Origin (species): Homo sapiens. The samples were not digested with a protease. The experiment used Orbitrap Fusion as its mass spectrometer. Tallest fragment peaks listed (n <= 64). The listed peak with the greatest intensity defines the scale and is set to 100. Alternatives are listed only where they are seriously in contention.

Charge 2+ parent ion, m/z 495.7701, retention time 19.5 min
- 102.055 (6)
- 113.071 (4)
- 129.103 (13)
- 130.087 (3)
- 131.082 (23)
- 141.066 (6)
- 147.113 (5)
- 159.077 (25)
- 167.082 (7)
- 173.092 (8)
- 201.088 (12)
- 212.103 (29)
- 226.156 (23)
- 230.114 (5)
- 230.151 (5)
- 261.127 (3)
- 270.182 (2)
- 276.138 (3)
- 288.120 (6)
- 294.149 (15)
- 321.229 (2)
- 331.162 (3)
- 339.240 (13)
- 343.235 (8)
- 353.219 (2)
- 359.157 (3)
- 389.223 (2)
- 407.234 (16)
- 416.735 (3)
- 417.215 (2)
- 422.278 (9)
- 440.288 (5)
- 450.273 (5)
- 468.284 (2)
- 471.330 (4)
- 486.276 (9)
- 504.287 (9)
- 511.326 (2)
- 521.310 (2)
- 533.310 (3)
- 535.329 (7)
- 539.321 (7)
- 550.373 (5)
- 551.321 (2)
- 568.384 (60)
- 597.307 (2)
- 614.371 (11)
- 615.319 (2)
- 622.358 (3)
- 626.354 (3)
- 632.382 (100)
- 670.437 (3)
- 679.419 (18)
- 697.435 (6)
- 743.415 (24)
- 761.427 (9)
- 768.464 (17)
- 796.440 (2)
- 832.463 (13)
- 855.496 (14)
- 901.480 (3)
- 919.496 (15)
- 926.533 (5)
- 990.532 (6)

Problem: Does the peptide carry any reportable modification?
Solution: Yes, the following: oxidation on M8.

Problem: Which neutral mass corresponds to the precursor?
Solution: Taking the proton mass 1.00728 off the m/z and then multiplying by 2 gives 989.526 Da.

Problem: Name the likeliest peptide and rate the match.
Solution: ASAEPKIM(+15.99)K
Confidence in the match: 99%
Alternative assignments: none found

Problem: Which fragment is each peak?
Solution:
immonium E 102.055
y1-18 129.103
y1-17 130.087
a2 131.082
b2-18 141.066
y1 147.113
b2 159.077
int(AE-28) 173.092
int(AE) 201.088
b3-18 212.103
int(PK) 226.156
b3 230.114
y2-64 230.151
int(IM(+15.99)) 261.127
y2-18 276.138
int(SAE) 288.120
y2 294.149
a4 331.162
int(PKI) 339.240
y3-64 343.235
b4 359.157
y3-18 389.223
y3 407.234
y7^2 416.735
int(EPKI) 468.284
y4-64 471.330
int(PKIM(+15.99)) 486.276
y4 535.329
y5-64 568.384
y5 632.382
y6-18 743.415
y6 761.427
y7-64 768.464
y7 832.463
y8-64 855.496
y8-18 901.480
y8 919.496
parent 990.532